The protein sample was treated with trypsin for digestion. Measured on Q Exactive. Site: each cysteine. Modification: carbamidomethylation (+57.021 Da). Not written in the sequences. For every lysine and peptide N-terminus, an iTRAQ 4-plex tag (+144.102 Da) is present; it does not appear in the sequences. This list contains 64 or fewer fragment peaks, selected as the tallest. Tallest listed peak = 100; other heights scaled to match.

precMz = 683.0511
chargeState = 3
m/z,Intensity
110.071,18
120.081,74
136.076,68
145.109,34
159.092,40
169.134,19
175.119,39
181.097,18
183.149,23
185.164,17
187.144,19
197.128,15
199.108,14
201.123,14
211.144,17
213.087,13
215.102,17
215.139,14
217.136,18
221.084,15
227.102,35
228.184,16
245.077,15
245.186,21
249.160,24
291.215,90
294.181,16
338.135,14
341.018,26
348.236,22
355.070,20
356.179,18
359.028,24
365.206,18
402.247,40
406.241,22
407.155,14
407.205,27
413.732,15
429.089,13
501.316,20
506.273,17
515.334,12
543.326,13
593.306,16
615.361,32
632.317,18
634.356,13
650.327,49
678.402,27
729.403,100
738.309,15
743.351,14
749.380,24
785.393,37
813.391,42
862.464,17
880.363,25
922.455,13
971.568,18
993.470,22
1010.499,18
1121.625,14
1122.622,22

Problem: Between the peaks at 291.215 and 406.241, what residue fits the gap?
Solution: The peaks are 115.026 apart, matching aspartate (D) with residue mass 115.027.

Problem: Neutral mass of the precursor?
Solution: 2046.131 Da, i.e. (m/z − 1.00728) × 3.

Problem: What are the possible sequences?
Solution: TVGVNNPVFLLDEVDK [99%]

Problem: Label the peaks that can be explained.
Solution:
- F immonium, 120.081
- whole tag, 145.109
- y(1), 291.215
- b(3), 402.247
- y(2), 406.241
- b(4), 501.316
- b(5), 615.361
- y(4), 634.356
- b(6), 729.403
- y(5), 749.380
- y(6), 862.464
- y(8), 1122.622

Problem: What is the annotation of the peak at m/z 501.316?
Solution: The ion b(4) accounts for m/z 501.316: the first 4 residues (TVGV), charge 1+.